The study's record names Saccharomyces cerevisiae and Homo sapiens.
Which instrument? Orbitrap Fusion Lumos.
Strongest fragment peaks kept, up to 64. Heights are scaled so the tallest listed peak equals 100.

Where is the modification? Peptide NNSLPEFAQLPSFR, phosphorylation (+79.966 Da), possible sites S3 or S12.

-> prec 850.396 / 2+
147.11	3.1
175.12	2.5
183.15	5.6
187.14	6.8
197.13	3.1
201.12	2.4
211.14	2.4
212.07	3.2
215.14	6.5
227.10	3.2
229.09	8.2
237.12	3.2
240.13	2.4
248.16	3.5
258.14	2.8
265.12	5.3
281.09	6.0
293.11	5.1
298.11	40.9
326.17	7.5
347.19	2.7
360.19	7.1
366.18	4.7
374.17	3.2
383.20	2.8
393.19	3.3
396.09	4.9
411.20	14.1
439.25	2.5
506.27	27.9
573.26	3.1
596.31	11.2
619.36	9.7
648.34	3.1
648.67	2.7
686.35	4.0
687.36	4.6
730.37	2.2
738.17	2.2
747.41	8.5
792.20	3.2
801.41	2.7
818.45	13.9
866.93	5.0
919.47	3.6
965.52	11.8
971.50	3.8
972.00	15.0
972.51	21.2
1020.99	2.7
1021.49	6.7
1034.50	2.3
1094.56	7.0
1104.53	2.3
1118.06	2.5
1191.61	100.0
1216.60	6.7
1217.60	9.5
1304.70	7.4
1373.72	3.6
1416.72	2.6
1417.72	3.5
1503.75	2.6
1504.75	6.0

The site turns out to be S3: NNS[+79.9663]LPEFAQLPSFR. Take y4 at 506.27, y7 at 818.45 and y10 at 1191.61: this evidence fits S3 and not S12.

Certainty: firm, 99%
Ions assigned: 1191.61 -> y10 | 298.11 -> b3-H3PO4 | 506.27 -> y4 | 411.20 -> b4-H3PO4 | 818.45 -> y7 | 965.52 -> y8 | 596.31 -> y10++ | 619.36 -> y5 | 747.41 -> y6 | 229.09 -> b2 | 1304.70 -> y11 | 1094.56 -> y9 | 281.09 -> S[+79.9663]L internal | 183.15 -> LP-CO internal | 396.09 -> b3 | 687.36 -> y12-H3PO4++ | 686.35 -> PEFAQL internal | 1373.72 -> y12-H3PO4 | 212.07 -> b2-NH3 | 227.10 -> PE internal | 374.17 -> PEF internal | 573.26 -> PEFAQ internal | 801.41 -> p-H3PO4++ | 175.12 -> y1 | 211.14 -> LP internal